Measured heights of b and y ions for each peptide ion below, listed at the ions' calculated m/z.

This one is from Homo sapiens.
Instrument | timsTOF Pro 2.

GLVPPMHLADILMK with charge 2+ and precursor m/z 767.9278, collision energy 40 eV
1265.674, int 1000 = y11
940.528, int 770 = y8
367.234, int 730 = b4
690.385, int 730 = y6
619.348, int 640 = y5
1257.702, int 560 = b12
391.237, int 550 = y3
1071.569, int 510 = y9
1168.622, int 510 = y10
595.327, int 470 = b6
803.470, int 460 = y7
1144.618, int 460 = b11
732.386, int 360 = b7
1388.743, int 300 = b13
504.321, int 290 = y4
845.470, int 110 = b8

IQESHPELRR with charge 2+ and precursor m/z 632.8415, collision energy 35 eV
242.150, int 1000 = b2
444.304, int 920 = y3
595.283, int 864 = b5
821.379, int 841 = b7
458.225, int 761 = b4
894.490, int 511 = y7
1090.564, int 511 = b9
670.399, int 489 = y5
934.463, int 352 = b8
1023.533, int 216 = y8

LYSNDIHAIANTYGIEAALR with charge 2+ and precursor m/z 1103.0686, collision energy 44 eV
359.240, int 1000 = y3
1362.738, int 721 = y13
914.437, int 632 = b8
1291.700, int 382 = y12
1212.601, int 353 = b11
729.425, int 132 = y7
1178.616, int 132 = y11

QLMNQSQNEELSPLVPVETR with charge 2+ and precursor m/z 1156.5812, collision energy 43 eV
700.399, int 1000 = y6
601.330, int 613 = y5
944.425, int 532 = b8
615.292, int 514 = b5
910.536, int 496 = y8
1402.627, int 396 = b12
997.568, int 297 = y9
702.324, int 270 = b6
1073.468, int 243 = b9
1110.652, int 216 = y10
1315.595, int 180 = b11

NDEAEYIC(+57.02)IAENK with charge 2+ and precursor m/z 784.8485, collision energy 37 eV
230.077, int 1000 = b2
847.434, int 959 = y7
461.235, int 717 = y4
559.199, int 697 = b5
359.120, int 687 = b3
1010.498, int 576 = y8
1210.577, int 556 = y10
574.320, int 545 = y5
734.350, int 424 = y6
1139.540, int 384 = y9
722.263, int 323 = b6
1108.462, int 242 = b9

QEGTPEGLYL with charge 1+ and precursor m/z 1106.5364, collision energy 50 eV
975.442, int 1000 = b9
691.366, int 840 = y6
416.178, int 748 = b4
465.271, int 718 = y4
594.313, int 534 = y5
513.230, int 458 = b5
812.378, int 435 = b8
849.435, int 374 = y8
792.414, int 351 = y7
699.294, int 336 = b7
642.273, int 214 = b6
978.478, int 69 = y9

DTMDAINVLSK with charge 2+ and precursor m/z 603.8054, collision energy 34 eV
347.229, int 1000 = y3
446.297, int 741 = y4
560.340, int 639 = y5
463.149, int 611 = b4
234.145, int 602 = y2
673.424, int 593 = y6
859.488, int 593 = y8
534.186, int 583 = b5
744.461, int 528 = y7
990.529, int 426 = y9
860.382, int 380 = b8

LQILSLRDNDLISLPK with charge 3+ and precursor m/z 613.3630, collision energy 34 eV
244.166, int 1000 = y2
742.428, int 756 = y13^2
444.282, int 725 = y4
685.886, int 646 = y12^2
798.970, int 599 = y14^2
355.234, int 512 = b3
585.828, int 504 = y10^2
642.370, int 504 = y11^2
557.366, int 402 = y5
862.999, int 331 = y15^2
1370.764, int 299 = y12
357.250, int 213 = y3
1281.716, int 150 = b11
899.520, int 71 = y8

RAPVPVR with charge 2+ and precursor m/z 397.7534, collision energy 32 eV
638.398, int 1000 = y6
470.309, int 816 = y4
567.361, int 701 = y5
424.267, int 575 = b4
620.388, int 506 = b6
371.240, int 460 = y3
228.146, int 253 = b2
521.319, int 207 = b5

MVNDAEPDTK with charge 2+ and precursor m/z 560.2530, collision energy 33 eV
460.240, int 1000 = y4
889.390, int 634 = y8
775.347, int 510 = y7
660.320, int 255 = y6
589.283, int 239 = y5
363.187, int 226 = y3
988.458, int 210 = y9
248.160, int 169 = y2
345.159, int 166 = b3
660.266, int 115 = b6

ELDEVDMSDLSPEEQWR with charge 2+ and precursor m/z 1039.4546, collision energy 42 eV
358.161, int 1000 = b3
243.134, int 664 = b2
618.299, int 604 = y4
747.342, int 578 = y5
1044.511, int 535 = y8
844.395, int 474 = y6
832.339, int 457 = b7
931.427, int 440 = y7
1234.514, int 440 = b11
1159.538, int 379 = y9
586.272, int 362 = b5
1147.482, int 354 = b10
1246.570, int 345 = y10
1377.610, int 336 = y11
489.257, int 328 = y3
701.299, int 328 = b6
487.203, int 302 = b4
361.198, int 250 = y2
1591.706, int 250 = y13
919.371, int 224 = b8
1034.398, int 198 = b9
1492.637, int 164 = y12

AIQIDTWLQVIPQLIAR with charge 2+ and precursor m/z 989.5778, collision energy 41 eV
697.436, int 1000 = y6
828.425, int 487 = b7
313.187, int 474 = b3
1037.647, int 415 = y9
810.520, int 368 = y7
1552.885, int 283 = y13
1168.636, int 270 = b10
1281.720, int 237 = b11
941.509, int 211 = b8
909.588, int 191 = y8
1150.731, int 184 = y10
642.346, int 158 = b6
1069.568, int 66 = b9